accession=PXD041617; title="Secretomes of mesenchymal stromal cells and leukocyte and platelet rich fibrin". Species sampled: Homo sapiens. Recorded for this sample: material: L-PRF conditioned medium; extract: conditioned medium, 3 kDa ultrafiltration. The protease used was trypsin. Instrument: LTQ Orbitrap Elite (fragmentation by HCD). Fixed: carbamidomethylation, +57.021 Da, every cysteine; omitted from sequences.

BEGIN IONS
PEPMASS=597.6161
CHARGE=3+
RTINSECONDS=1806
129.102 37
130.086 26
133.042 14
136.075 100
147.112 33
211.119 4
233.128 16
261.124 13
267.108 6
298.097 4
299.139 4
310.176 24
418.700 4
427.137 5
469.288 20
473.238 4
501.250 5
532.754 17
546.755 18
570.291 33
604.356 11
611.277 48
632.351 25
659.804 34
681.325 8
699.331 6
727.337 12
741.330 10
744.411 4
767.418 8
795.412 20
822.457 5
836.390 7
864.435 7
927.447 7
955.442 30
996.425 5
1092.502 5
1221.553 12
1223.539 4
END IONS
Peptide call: ARIQYYCHEPYYK
Match probability: 99%
Formula: C83H115N21O22S
Monoisotopic mass: 1789.8246 Da
Backbone bonds with an ion: 9 of 12
From protein: Complement C1r subcomponent (C1R, P00736)
Residues: 400-412
Species: Homo sapiens
Measured neutral mass: 1789.826 Da
Peak identities: 136.075: immonium Y, 611.277: b9(2+), 129.102: y1-18, 659.804: b10(2+), 570.291: y4, 147.112: y1, 955.442: b7, 130.086: y1-17, 632.351: b5, 310.176: y2, 469.288: b4, 795.412: b6, 546.755: b8(2+), 233.128: int. PY-28, 133.042: immonium C(cam), 261.124: int. PY, 1221.553: b9, 604.356: a5, 741.330: b11(2+), 681.325: y5-18, 767.418: a6, 927.447: a7, 836.390: y6, 699.331: y5, 267.108: int. HE, 1092.502: b8, 996.425: y7, 427.137: int. CHE, 211.119: b2-17, 473.238: y3, 418.700: y6(2+), 298.097: int. CH